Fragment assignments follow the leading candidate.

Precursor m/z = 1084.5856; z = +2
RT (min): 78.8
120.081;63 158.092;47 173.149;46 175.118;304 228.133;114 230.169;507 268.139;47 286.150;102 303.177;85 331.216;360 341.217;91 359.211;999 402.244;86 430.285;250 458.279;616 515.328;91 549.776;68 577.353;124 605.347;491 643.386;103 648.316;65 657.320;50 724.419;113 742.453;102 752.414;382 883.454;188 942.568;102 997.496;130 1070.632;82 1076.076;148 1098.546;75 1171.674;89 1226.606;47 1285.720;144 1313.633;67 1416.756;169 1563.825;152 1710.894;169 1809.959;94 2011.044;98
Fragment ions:
y1	175.118
y2	303.177
y3	402.244
y4	515.328
y5	643.386
y6	742.453
y8	942.568
y9	1070.632
y10	1171.674
y11	1285.720
y12	1416.756
y13	1563.825
y14	1710.894
y15	1809.959
b1	359.211
b2	458.279
b3	605.347
b4	752.414
b5	883.454
b6	997.496
b7	1098.546
b8	1226.606
b9	1313.633
y1-17	158.092
y2-17	286.150
a1	331.216
a2	430.285
a3	577.353
a4	724.419
precursor-17^2	1076.076
int(VQ)	228.133
int(IVQ)	341.217
imm(F)	120.081
cleaved tag	230.169
Likeliest peptide: [+229.1629]-EVFFMNTQSIVQLVQR - 0.99
Elemental formula: C95[13C]4H159N24[15N]O27S; Precursor error: -4.4 ppm; Matched intensity: 95%; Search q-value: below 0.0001; Precursor neutral mass: 2167.157 Da; Residues the ladder does not order: none

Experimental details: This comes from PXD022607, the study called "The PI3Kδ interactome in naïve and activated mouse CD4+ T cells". Organism of origin: Mus musculus. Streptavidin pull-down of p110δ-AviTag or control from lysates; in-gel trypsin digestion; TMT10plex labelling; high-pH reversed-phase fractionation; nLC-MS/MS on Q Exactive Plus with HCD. Recorded for this sample: material: CD4+ T cell blasts; extract: streptavidin affinity purification; mixed: p110δ-AviTag vs control pull-down, unstimulated vs TCR-stimulated. Protease for the digest: trypsin. MS/MS on Q Exactive Plus, fragmentation by HCD.